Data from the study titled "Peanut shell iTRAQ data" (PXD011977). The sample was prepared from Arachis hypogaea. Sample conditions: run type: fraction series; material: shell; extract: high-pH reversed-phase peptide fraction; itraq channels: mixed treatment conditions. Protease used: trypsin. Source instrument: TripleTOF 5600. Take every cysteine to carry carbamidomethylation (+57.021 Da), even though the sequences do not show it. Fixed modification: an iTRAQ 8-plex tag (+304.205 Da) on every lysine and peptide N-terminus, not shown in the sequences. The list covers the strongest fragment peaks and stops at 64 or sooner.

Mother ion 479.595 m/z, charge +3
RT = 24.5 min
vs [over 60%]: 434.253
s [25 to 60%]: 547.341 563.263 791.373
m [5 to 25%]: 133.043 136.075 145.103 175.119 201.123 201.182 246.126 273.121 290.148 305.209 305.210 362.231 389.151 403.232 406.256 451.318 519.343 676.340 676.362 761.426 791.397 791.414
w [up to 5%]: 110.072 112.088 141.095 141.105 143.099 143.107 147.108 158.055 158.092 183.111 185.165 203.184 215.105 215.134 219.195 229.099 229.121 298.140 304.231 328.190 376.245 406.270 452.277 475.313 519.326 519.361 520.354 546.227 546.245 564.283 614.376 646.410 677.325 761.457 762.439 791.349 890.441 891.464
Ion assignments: 175.119 = y1 | 290.148 = y2 | 403.232 = y3 | 563.263 = y4 | 676.340 = y5 | 791.373 = y6 | 890.441 = y7 | 434.253 = b1 | 547.341 = b2 | 646.410 = b3 | 761.426 = b4 | 158.092 = y1-NH3 | 273.121 = y2-NH3 | 546.227 = y4-NH3 | 406.256 = a1 | 519.343 = a2 | 201.123 = int DL-CO | 215.105 = int VD | 229.121 = int DL | 328.190 = int IVD | 389.151 = int DLC | 112.088 = imm. R-NH3 | 133.043 = imm. C(cam)
Proposed sequence: EIVDLCLDR [confident, 99%]
Modifications: only the fixed ones
Matched intensity: 65%
Backbone bonds with an ion: 8 of 8
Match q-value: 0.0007
Order not fixed by the main ion series: none